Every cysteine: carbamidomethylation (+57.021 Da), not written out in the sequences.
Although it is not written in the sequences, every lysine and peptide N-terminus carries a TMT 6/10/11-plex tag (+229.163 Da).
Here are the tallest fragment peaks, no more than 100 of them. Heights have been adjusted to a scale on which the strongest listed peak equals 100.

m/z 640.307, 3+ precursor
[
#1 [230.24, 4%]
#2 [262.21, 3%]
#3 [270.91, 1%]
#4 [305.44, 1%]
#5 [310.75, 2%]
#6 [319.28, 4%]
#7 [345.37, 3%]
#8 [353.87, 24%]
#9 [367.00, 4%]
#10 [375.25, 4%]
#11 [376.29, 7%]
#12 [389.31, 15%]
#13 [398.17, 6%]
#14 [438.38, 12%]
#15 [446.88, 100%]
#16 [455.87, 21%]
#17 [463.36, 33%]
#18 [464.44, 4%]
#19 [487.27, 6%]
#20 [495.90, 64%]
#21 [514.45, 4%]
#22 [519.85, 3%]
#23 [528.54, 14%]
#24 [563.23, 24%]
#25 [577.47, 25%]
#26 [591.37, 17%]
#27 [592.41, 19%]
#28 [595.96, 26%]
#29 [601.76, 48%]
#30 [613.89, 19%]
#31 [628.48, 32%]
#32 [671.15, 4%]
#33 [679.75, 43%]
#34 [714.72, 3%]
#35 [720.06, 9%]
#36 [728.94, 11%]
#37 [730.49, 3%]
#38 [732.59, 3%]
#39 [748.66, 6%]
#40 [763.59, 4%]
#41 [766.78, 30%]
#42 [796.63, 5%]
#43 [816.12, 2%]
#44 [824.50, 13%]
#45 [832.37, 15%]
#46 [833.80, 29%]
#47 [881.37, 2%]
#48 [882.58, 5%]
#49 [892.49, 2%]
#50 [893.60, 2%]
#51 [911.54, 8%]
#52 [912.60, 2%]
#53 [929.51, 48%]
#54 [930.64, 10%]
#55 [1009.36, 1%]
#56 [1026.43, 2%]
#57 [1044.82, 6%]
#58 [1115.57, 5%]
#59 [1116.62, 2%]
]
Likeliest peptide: HRNS(ph)ADYSSESK, high
PTMs: phosphorylation on S4; Theoretical neutral mass: 1917.8988 Da; Intensity explained: 56%; Bonds covered: 9 of 11; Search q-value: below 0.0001; Species: Homo sapiens; Residues whose order the peaks leave open: H1-R2
Interpreted peaks: b6-H3PO4++ (446.88), b6++ (495.90), y6 (929.51), b10-H3PO4++ (679.75), y2 (463.36), b7++ (577.47), b4-H3PO4++ (353.87), y3 (592.41), b5-H3PO4++ (389.31), b7-H3PO4++ (528.54), b5++ (438.38), b10++ (728.94), y6 M+1 (930.64), b10-H2O++ (720.06), y6-H2O (911.54), y1 (376.29), y8 (1115.57), b3++ (319.28), y2 M+1 (464.44), b2++ (262.21), b6-H3PO4 (892.49), y6-H2O M+1 (912.60), y8 M+1 (1116.62)

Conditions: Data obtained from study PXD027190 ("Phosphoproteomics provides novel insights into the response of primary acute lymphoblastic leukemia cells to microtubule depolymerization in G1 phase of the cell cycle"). The sample analysed here came from Homo sapiens. The sample: strain: ALL-5 primary acute lymphoblastic leukemia cells; material: cells (G1 phase, elutriated); health: acute lymphoblastic leukemia; medium: Iscove's Modified Dulbecco's Medium with supplements; extract: phosphopeptide enriched (TiO2 and Fe-NTA). The proteins underwent trypsin digestion. MS/MS acquired on Orbitrap Fusion Lumos. Low-resolution MS/MS; allow 0.5 m/z on fragment masses.